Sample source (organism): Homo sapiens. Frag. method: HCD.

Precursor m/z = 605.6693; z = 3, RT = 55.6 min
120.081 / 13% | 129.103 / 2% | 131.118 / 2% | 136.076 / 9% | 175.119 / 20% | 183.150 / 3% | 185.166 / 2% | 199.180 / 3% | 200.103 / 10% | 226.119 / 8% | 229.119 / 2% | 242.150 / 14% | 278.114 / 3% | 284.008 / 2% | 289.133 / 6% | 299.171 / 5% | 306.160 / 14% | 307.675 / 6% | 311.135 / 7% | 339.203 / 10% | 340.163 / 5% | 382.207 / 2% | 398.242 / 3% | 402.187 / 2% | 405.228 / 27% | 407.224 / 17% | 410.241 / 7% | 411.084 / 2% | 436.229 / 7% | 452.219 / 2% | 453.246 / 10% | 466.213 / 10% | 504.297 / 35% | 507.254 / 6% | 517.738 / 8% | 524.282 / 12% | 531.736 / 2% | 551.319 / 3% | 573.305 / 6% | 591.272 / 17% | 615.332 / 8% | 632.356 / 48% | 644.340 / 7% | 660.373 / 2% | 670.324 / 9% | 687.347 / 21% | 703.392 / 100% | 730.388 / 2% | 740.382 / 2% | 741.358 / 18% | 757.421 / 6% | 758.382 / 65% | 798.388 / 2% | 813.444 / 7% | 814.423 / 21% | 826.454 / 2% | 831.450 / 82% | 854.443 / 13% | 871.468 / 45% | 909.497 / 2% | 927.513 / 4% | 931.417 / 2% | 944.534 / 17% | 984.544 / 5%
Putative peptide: NPQLAYALLQAQVVMR
Match confidence: very strong
Modifications: none | Formula: C81H135N23O22S | Mass error: -0.7 ppm | Neutral mass: 1813.986 Da | Order not fixed by the main ion series: N1-Q3
Annotated peaks:
120.081 / 13% [none] | 129.103 / 2% [none] | 131.118 / 2% [none] | 136.076 / 9% [Y immonium] | 175.119 / 20% [y1] | 183.150 / 3% [none] | 185.166 / 2% [none] | 199.180 / 3% [none] | 200.103 / 10% [int. QA] | 226.119 / 8% [int. PQ] | 229.119 / 2% [none] | 242.150 / 14% [int. QL] | 278.114 / 3% [none] | 284.008 / 2% [none] | 289.133 / 6% [y2-NH3] | 299.171 / 5% [int. AQV] | 306.160 / 14% [y2] | 307.675 / 6% [none] | 311.135 / 7% [none] | 339.203 / 10% [int. PQL] | 340.163 / 5% [b3] | 382.207 / 2% [none] | 398.242 / 3% [int. AQVV] | 402.187 / 2% [none] | 405.228 / 27% [y3] | 407.224 / 17% [none] | 410.241 / 7% [int. PQLA] | 411.084 / 2% [none] | 436.229 / 7% [none] | 452.219 / 2% [none] | 453.246 / 10% [b4] | 466.213 / 10% [none] | 504.297 / 35% [y4] | 507.254 / 6% [b5-NH3] | 517.738 / 8% [none] | 524.282 / 12% [b5] | 531.736 / 2% [none] | 551.319 / 3% [none] | 573.305 / 6% [int. PQLAY] | 591.272 / 17% [none] | 615.332 / 8% [y5-NH3] | 632.356 / 48% [y5] | 644.340 / 7% [int. PQLAYA] | 660.373 / 2% [none] | 670.324 / 9% [b6-NH3] | 687.347 / 21% [b6] | 703.392 / 100% [y6] | 730.388 / 2% [a7] | 740.382 / 2% [none] | 741.358 / 18% [b7-NH3] | 757.421 / 6% [none] | 758.382 / 65% [b7] | 798.388 / 2% [none] | 813.444 / 7% [none] | 814.423 / 21% [y7-NH3] | 826.454 / 2% [none] | 831.450 / 82% [y7] | 854.443 / 13% [b8-NH3] | 871.468 / 45% [b8] | 909.497 / 2% [none] | 927.513 / 4% [y8-NH3] | 931.417 / 2% [none] | 944.534 / 17% [y8] | 984.544 / 5% [b9]